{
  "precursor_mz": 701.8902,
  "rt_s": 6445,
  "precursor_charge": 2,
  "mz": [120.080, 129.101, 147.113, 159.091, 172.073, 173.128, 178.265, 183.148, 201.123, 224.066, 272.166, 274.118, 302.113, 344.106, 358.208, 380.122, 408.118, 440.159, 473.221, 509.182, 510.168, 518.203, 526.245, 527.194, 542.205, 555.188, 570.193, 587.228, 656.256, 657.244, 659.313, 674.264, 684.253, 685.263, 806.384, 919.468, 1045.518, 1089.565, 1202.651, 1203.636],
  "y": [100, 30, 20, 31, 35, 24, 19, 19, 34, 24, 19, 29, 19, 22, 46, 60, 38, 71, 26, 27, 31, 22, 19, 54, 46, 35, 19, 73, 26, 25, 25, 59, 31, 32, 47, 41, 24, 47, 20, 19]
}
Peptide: VTIGLLFWDGPGK
Estimated confidence: 99%
Mods: none; Molecular formula: C68H103N15O17; Calculated monoisotopic mass: 1401.7656 Da; Error: +0.1 ppm; Explained intensity: 33%; Backbone bonds with an ion: 7 of 12; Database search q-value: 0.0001
Interpreted peaks:
imm. F 120.080
y10+ 1089.565
y7+ 806.384
y4+ 358.208
y8+ 919.468
b2+ 201.123
imm. W 159.091
y1-H2O+ 129.101
y6+ 659.313
a2+ 173.128
y11+ 1202.651
y1+ 147.113

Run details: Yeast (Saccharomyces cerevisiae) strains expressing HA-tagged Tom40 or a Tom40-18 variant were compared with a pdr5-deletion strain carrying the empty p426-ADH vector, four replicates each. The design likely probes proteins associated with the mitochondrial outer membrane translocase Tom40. The proteins were cleaved with trypsin. Precursors were fragmented using HCD.